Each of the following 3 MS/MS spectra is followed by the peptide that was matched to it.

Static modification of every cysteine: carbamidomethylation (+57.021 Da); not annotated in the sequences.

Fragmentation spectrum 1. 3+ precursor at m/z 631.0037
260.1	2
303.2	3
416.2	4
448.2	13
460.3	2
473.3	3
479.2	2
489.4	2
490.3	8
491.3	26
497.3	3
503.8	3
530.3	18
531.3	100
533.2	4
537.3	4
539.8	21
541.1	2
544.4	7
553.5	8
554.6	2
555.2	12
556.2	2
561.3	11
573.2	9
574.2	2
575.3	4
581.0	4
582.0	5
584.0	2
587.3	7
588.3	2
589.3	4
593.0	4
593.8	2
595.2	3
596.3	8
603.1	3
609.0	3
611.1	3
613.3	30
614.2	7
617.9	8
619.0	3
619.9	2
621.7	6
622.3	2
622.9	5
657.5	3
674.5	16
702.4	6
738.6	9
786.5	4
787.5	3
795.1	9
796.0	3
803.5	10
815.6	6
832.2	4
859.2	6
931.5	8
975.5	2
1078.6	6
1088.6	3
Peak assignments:
303.2: y2
416.2: y3
503.8: b8++
530.3: a5
544.4: y4
555.2: y13+++
589.3: y9++
617.9: b10++
657.5: y5
674.5: b11++
738.6: b12++
786.5: y6
787.5: y6 M+1
795.1: b13++
Peptide: DLESLREYVELQLQR
Certainty: 99%
Close rivals: none

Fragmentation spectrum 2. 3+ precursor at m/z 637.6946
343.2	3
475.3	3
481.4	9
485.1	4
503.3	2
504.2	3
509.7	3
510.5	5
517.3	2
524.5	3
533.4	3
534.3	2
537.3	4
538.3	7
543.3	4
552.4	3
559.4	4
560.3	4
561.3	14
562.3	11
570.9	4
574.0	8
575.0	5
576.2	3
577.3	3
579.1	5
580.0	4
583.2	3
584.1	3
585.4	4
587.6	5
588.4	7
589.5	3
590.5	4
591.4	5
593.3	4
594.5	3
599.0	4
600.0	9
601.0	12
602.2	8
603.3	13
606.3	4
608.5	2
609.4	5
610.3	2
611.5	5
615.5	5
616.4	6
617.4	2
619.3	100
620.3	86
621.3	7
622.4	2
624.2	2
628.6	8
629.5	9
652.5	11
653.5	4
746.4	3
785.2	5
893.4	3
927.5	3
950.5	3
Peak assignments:
343.2: y3
481.4: y9++
504.2: b4
652.5: y6
653.5: y6 M+1
746.4: b6
893.4: b7
950.5: b8
Peptide: VM[Oxidation]QEEIFGPVLPIVPVK
Certainty: 90%
Close rivals: none

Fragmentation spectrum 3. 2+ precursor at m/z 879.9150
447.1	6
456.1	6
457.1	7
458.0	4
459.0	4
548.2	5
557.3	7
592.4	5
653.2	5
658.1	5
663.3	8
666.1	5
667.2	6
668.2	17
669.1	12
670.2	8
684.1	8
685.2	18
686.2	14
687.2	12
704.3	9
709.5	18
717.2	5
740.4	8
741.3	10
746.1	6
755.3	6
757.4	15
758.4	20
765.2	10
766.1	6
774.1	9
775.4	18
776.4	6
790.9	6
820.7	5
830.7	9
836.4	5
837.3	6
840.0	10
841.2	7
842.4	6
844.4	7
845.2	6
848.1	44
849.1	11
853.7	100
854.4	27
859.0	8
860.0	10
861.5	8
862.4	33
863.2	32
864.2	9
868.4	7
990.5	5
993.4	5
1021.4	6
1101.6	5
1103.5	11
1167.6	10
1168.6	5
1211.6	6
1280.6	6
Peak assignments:
447.1: y4
548.2: y5
592.4: b5
663.3: y6
709.5: y12++
868.4: b7
1167.6: y10
1168.6: y10 M+1
1211.6: b10
1280.6: y11
Peptide: IIDHIM[Oxidation]EDLDTNADK
Certainty: 90%
Close rivals: none

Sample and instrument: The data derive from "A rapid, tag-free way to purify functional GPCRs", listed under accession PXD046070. Derived from Chlorocebus aethiops. Conditions of this sample: material: affinity-purified beta2 adrenergic receptor fractions, gel band; treatment: Galpha C-terminal peptide affinity purification. Peptides were produced with trypsin as the protease. MS/MS on Orbitrap Fusion, fragmentation by CID. The fragment scans are low resolution (about ±0.5 m/z).